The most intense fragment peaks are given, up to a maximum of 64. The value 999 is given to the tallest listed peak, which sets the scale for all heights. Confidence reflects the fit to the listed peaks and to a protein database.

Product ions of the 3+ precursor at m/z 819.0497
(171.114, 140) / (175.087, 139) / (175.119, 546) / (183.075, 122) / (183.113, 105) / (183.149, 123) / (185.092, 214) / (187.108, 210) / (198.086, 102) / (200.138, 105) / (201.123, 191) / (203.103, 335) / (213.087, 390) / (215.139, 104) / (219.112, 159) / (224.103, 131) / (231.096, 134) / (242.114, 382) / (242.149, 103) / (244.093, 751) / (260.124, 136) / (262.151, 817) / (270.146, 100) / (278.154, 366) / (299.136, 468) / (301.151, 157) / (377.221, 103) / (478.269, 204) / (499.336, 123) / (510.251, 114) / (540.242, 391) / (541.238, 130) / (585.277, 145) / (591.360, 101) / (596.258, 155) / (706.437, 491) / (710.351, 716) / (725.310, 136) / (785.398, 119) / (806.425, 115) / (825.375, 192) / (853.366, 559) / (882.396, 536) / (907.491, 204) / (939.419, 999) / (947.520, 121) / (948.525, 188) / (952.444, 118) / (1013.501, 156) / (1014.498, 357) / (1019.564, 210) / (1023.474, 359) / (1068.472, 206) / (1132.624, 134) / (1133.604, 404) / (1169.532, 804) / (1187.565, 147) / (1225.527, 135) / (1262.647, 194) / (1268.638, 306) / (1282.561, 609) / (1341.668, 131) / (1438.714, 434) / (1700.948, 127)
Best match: SVNLSDHFLSSVTEGGN(deam)GLYDSR (confident)
Modified residues: deamidation on N17
Precursor error: -1.1 ppm
Cleavages seen: 11 of 22
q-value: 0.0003
Taxon: Mus musculus
Observed mass: 2454.127 Da
Order taken from the database: S1-V2, L4-L9, V12-E14, G18-L19, Y20-D21
Interpreted peaks:
| m/z | ion |
|---|---|
| 175.119 | y1 |
| 187.108 | b2 |
| 244.093 | internal-EGG |
| 262.151 | y2 |
| 301.151 | b3 |
| 540.242 | y4 |
| 710.351 | y6 |
| 825.375 | y7 |
| 882.396 | y8 |
| 939.419 | y9 |
| 1013.501 | b9 |
| 1187.565 | b11 |
| 1268.638 | b12-18 |

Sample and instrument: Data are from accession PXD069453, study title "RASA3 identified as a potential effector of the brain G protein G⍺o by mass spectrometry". The sample was obtained from Mus musculus. The sample: material: whole brain lysate immunoprecipitate; treatment: anti-Gαo IP, GDP; dose: 100 µM nucleotide; extract: gel plug in-gel tryptic digest. Digested with trypsin. Data acquired on Q Exactive Plus.